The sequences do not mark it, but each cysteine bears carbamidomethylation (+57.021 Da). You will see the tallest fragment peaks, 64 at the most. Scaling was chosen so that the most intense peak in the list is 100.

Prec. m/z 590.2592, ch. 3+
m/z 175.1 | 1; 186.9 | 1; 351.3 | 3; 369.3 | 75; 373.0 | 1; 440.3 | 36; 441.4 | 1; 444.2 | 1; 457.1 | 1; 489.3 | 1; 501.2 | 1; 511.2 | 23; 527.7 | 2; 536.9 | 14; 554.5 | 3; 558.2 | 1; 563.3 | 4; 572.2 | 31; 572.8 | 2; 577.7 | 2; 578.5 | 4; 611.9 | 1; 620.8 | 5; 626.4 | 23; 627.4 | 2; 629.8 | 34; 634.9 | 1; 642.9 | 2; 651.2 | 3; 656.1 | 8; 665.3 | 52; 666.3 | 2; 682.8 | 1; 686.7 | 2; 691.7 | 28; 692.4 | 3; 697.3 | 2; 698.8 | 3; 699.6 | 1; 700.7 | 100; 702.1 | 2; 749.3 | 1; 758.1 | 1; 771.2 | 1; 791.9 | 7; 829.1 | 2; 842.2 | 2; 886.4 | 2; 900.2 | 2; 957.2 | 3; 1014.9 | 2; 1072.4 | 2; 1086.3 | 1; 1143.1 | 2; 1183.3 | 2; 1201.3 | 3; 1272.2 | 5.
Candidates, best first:
  GEGEKDPEDDADAAPPR	0.99
Formula: C71H109N21O32 | Calculated monoisotopic mass: 1767.7548 Da | Precursor error: +0.6 ppm | Bond coverage: 7 of 16
Peaks accounted for: 351.3: y3-H2O+; 369.3: y3+; 440.3: y4+; 441.4: y4+ M+1; 511.2: y5+; 536.9: b10++; 563.3: b11-H2O++; 572.2: b11++; 620.8: b12-H2O++; 626.4: y6+; 627.4: y6+ M+1; 629.8: b12++; 665.3: b13++; 691.7: b14-H2O++; 698.8: y13++; 700.7: b14++; 791.9: y15++; 1072.4: b10+

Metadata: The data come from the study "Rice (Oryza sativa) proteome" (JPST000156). Species sampled: Oryza sativa. Sample conditions: material: undifferentiated cultured cells; extract: tryptic digest; fraction: SCX fraction 2. Proteolysis: trypsin. Instrument used: LTQ Orbitrap. The fragment scans are low resolution (about ±0.5 m/z).